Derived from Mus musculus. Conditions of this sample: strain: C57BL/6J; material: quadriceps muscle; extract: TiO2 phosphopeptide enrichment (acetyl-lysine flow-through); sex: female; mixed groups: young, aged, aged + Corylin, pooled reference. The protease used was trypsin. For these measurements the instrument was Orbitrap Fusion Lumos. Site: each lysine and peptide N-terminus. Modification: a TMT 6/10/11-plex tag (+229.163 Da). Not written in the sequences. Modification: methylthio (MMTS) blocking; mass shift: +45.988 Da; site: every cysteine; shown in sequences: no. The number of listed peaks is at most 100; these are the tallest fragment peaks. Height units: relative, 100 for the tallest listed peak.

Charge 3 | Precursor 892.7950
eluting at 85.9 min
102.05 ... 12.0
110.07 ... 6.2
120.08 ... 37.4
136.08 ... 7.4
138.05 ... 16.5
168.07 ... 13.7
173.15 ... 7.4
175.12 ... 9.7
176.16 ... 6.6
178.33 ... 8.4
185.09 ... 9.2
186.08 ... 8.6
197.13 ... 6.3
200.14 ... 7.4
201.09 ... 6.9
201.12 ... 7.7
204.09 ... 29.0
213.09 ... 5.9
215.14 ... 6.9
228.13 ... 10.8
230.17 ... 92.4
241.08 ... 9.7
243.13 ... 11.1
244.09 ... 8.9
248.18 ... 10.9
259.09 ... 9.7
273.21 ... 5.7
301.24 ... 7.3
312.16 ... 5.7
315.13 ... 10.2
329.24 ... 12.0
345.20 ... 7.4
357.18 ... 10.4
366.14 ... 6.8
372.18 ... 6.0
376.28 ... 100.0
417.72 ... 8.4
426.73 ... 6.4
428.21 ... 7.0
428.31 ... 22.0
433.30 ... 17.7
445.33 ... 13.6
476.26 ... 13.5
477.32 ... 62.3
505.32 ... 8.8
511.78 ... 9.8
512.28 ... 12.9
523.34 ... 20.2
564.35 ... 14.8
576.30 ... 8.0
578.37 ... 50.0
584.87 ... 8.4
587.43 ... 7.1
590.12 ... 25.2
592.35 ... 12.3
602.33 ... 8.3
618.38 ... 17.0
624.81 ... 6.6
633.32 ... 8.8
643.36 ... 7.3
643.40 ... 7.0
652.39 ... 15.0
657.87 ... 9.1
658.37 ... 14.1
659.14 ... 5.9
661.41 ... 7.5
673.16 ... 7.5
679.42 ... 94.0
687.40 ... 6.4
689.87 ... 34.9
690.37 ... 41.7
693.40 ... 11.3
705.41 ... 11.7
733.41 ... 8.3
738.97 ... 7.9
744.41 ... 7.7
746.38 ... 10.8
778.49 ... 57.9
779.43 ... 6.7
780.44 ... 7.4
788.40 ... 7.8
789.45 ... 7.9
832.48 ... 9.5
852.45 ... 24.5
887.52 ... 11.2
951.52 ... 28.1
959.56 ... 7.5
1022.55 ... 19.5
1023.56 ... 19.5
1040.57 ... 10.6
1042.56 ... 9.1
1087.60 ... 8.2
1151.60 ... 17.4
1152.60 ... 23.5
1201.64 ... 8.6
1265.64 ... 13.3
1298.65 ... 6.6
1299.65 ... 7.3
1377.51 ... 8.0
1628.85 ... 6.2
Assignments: 376.28 is y1+ +K | 477.32 is y2+ +T | 578.37 is y3+ +T | 679.42 is y4+ +T | 778.49 is y5+ +V | 1040.57 is y7+ +CI | 1298.65 is y9+ +EE | 329.24 is b1+ +V | 428.31 is b2+ +V | 618.38 is b3+ +W[Trp->Kynurenin] | 705.41 is b4+ +S | 852.45 is b5+ +M[Oxidation] | 951.52 is b6+ +V | 1022.55 is b7+ +A | 1151.60 is b8+ +E | 1265.64 is b9+ +N | 661.41 is y4-H2O+ | 511.78 is y7-H2O++ | 576.30 is y8-H2O++ | 687.40 is b4-H2O+ | 887.52 is b6-CH4SO+ | 1087.60 is b8-CH4SO+ | 1201.64 is b9-CH4SO+ | 301.24 is a1+ | 200.14 is int(NL-CO) | 201.09 is int(AE) | 201.12 is int(VT) | 215.14 is int(LE-CO) | 228.13 is int(NL) | 241.08 is int(EE-H2O) | 243.13 is int(LE) | 244.09 is int(EN) | 259.09 is int(EE) | 315.13 is int(AEN) | 357.18 is int(ENL) | 372.18 is int(LEE) | 428.21 is int(AENL) | 102.05 is E immonium | 230.17 is whole tag | 1023.56 is b7+ iso1 | 1152.60 is b8+ iso1 | 1299.65 is y9+ iso1
Top candidate: VVW[Trp->Kynurenin]SM[Oxidation]VAENLEECIVTTTK - 0.90
Chemical formula: C110[13C]8H196N24[15N]2O37S3; Monoisotopic mass: 2675.3626 Da; Bonds covered: 16 of 18; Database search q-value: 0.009; Taxon: Mus musculus; Order not shown by the fragments: C13-I14